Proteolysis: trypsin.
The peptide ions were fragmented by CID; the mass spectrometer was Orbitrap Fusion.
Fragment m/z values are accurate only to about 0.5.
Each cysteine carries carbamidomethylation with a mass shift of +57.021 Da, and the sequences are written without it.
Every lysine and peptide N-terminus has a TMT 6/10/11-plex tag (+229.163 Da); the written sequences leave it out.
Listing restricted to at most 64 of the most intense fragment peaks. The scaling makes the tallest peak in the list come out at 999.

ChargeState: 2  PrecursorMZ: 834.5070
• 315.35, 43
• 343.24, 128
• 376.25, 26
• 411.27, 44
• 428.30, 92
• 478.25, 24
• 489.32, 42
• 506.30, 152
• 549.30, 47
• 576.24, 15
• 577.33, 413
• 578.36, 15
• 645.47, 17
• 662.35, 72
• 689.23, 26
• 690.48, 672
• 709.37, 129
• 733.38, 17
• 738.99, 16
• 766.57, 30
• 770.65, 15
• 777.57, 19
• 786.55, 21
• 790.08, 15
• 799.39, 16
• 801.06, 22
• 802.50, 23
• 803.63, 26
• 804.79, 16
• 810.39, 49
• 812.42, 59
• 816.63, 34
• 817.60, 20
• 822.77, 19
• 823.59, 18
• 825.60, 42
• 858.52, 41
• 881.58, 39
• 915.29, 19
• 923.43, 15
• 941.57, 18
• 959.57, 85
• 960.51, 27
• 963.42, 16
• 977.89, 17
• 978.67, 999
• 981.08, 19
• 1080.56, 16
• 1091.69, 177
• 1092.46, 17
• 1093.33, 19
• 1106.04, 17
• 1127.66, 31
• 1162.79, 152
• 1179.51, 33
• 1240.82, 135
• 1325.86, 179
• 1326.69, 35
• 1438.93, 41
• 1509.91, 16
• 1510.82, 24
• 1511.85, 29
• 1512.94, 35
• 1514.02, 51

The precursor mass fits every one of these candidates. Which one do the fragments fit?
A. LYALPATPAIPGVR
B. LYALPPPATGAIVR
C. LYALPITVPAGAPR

Selected: A, LYALPATPAIPGVR. Count the b and y ions that match: 17 for A, 10 for B and 10 for C.

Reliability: 99%
Identified fragments:
315.35,a1
343.24,b1
411.27,y4-NH3
428.30,y4
478.25,a2
489.32,b2-NH3
506.30,b2
549.30,a3
577.33,b3
578.36,b3 13C
662.35,a4
690.48,b4
709.37,y7
810.39,y8
825.60,prec-H2O++
858.52,b6
881.58,y9
941.57,b7-H2O
959.57,b7
978.67,y10
1091.69,y11
1127.66,b9
1162.79,y12
1240.82,b10
1325.86,y13
1326.69,y13 13C